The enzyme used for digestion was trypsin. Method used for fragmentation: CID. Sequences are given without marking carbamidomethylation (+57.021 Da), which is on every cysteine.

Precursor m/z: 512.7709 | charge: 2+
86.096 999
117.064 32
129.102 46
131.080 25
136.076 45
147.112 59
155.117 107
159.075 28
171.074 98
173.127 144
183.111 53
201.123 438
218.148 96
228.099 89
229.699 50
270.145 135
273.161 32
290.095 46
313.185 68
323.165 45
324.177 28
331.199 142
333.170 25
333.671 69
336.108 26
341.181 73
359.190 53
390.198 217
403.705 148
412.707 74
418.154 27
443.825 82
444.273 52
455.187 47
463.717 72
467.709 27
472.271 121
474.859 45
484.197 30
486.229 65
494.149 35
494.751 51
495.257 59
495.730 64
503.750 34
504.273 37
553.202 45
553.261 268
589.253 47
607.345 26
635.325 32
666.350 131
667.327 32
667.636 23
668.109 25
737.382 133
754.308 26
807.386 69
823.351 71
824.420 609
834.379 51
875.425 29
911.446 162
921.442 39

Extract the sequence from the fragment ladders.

Precursor m/z = 512.7709, charge = 2+, neutral mass = 1023.527 Da.

y ladder (C-terminus first), start = water + proton (19.018):
y1 147.112: +128.094 = K
y2 218.148: +71.036 = A
y4 390.198: +172.050 = a gap consistent with D + G
y5 553.261: +163.063 = Y
y6 666.350: +113.089 = L/I
y7 737.382: +71.032 = A
y8 824.420: +87.038 = S
y9 911.446: +87.026 = S
Mass difference, last y ion to MH+: 113.09 = L/I

b series, N-terminal residue first, counted from a proton (1.007):
b2 201.123: +200.116 = a gap consistent with L/I + S, or T + V
b4 359.190: +158.067 = a gap consistent with A + S, or G + T
b5 472.271: +113.081 = L/I
b? 807.386: +335.115 = an open gap
From the final b ion to the whole peptide (MH+ minus water): 199.14 = a gap consistent with A + K

That gives LSSALY[gap 172.050]AK; these steps do not settle the rest. Leu and Ile weigh the same, so both are written L.

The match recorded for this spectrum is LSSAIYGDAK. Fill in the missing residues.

The gap of 172.050 is GD, calculated 172.048.
Peptide mass: 1023.524 Da (calculated).

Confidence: confident
What each peak is:
147.11  y1
218.15  y2
390.20  y4
553.26  y5
666.35  y6
333.67  y6++
737.38  y7
824.42  y8
412.71  y8++
911.45  y9
201.12  b2
359.19  b4
472.27  b5
807.39  b8
129.10  y1-H2O
403.71  y8-H2O++
183.11  b2-H2O
270.15  b3-H2O
341.18  b4-H2O
173.13  a2
331.20  a4
131.08  int. SA-CO
159.08  int. SA
86.10  imm. L/I
136.08  imm. Y